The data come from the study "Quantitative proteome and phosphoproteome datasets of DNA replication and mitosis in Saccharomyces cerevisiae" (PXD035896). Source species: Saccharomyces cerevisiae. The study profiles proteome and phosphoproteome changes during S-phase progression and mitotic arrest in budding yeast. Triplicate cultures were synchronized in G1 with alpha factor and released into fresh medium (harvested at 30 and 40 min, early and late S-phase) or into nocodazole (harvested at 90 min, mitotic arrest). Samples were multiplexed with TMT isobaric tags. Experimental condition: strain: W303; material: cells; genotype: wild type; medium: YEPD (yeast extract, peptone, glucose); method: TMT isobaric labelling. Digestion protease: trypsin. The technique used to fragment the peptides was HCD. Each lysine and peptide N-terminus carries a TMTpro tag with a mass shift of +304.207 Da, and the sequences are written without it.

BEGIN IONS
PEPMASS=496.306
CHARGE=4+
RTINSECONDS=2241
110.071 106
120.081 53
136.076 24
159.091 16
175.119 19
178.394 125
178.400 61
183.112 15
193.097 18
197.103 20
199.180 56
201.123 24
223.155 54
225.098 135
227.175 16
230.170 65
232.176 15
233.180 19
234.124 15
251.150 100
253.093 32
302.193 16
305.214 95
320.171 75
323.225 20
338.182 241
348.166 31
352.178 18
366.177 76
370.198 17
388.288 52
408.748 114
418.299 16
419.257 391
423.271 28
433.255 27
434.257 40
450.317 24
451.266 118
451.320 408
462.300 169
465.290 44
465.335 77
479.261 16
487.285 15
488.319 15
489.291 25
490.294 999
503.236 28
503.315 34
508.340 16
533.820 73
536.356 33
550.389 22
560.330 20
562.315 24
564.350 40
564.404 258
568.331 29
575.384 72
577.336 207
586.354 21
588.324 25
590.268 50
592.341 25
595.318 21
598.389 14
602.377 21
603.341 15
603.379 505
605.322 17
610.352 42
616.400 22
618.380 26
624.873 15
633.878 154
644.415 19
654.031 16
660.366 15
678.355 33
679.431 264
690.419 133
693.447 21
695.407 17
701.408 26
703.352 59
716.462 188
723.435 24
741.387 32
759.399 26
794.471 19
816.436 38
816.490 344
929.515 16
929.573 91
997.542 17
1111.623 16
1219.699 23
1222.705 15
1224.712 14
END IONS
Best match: NALLISHLHDLK
Assignment confidence: 0.99
Other candidates: none close
Formula: C78[13C]14H154N20[15N]4O23 | Backbone bonds with an ion: 11 of 11 | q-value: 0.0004
Assigned peaks: 451.320 is y1, 564.404 is y2, 679.431 is y3, 816.490 is y4, 408.748 is y4²⁺, 929.573 is y5, 465.290 is y5²⁺, 533.820 is y6²⁺, 577.336 is y7²⁺, 633.878 is y8²⁺, 690.419 is y9²⁺, 419.257 is b1, 490.294 is b2, 603.379 is b3, 716.462 is b4, 568.331 is y7-H2O²⁺, 624.873 is y8-H2O²⁺, 586.354 is b3-NH3, 462.300 is a2, 575.384 is a3, 183.112 is internal-IS-H2O, 197.103 is internal-SH-CO, 199.180 is internal-LL-CO, 201.123 is internal-IS, 223.155 is internal-HL-CO, 225.098 is internal-SH, 227.175 is internal-LL, 251.150 is internal-HL, 253.093 is internal-HD, 320.171 is internal-ISH-H2O, 338.182 is internal-ISH, 366.177 is internal-LHD, 451.266 is internal-LISH, 479.261 is internal-LHDL, 503.236 is internal-HLHD, 110.071 is immonium H, 305.214 is whole tag